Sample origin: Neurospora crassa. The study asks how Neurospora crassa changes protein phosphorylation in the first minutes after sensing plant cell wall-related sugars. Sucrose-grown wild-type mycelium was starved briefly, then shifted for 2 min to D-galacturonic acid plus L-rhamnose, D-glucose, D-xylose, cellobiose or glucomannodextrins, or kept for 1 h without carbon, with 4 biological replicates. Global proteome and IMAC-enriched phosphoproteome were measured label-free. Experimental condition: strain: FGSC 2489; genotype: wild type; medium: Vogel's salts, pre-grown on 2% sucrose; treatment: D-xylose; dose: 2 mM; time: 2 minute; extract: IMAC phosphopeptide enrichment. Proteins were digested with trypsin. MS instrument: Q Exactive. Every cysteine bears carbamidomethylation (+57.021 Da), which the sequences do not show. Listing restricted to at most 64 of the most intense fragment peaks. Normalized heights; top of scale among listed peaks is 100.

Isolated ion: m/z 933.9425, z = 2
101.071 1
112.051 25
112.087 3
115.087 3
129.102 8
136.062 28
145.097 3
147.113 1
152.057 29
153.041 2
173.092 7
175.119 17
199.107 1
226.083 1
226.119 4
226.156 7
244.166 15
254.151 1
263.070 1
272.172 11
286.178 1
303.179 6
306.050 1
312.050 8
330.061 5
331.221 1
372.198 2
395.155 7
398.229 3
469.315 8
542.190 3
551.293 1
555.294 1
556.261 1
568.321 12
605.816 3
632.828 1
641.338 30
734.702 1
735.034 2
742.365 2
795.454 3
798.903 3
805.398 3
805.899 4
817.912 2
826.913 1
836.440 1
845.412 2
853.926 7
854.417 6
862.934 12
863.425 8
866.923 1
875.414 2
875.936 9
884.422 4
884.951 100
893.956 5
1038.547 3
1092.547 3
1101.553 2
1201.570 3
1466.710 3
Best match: TAISDATGQEARPVS[Phospho]QR, 0.99
Mods: phosphorylation on S15
Monoisotopic mass: 1865.8633 Da
Error: +3.8 ppm
Matched intensity: 45%
Backbone bonds with an ion: 6 of 16
Measured neutral mass: 1865.870 Da
Order not shown by the fragments: T1-A2, S4-Q9, E10-R12, P13-S15
Fragment matches: Q immonium = 101.07; R-17 immonium = 112.09; a2 = 145.10; b2 = 173.09; y1 = 175.12; b3 = 286.18; y2 = 303.18; y3-98 = 372.20; y10-98^2 = 555.29; y5-98 = 568.32; y11-98^2 = 605.82; y12-98^2 = 641.34; y14-98^2 = 742.37; y7-98 = 795.45; y15-98^2 = 798.90; b9 = 845.41; y7-18 = 875.41; precursor-98^2 = 884.95; b12 = 1201.57; b15-98 = 1466.71